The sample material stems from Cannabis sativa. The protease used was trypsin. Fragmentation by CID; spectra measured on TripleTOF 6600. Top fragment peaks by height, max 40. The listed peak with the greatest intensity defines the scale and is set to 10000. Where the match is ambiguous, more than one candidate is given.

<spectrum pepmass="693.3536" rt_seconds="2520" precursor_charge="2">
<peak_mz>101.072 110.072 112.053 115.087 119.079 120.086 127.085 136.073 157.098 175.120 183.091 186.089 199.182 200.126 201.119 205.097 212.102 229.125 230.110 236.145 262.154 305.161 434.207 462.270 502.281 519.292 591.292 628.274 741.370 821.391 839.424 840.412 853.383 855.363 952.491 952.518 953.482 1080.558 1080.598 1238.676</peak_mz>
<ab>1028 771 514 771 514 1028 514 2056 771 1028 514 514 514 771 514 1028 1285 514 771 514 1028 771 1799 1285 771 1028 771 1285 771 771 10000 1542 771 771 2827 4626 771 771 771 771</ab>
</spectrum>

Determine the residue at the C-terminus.
Arginine, symbol R.

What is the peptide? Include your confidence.
FGTQIFTETVSR (90%)

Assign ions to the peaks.
y7 at 839.424; y8 at 952.518; b4 at 434.207; y4 at 462.270; Q immonium at 101.072; a1 at 120.086; y1 at 175.120; b2 at 205.097; y2 at 262.154; y5 at 591.292; y7-H2O at 821.391; y9 at 1080.558; y11 at 1238.676

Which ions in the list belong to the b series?
b2 and b4.

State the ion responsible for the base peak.
That peak, m/z 839.424, is y7: the last 7 residues (FTETVSR), charge 1+.

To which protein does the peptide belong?
Thioredoxin reductase (G4B88_002692, A0A7J6G6E5), residues 127 to 138; the same sequence is also encoded elsewhere (other genes: 1).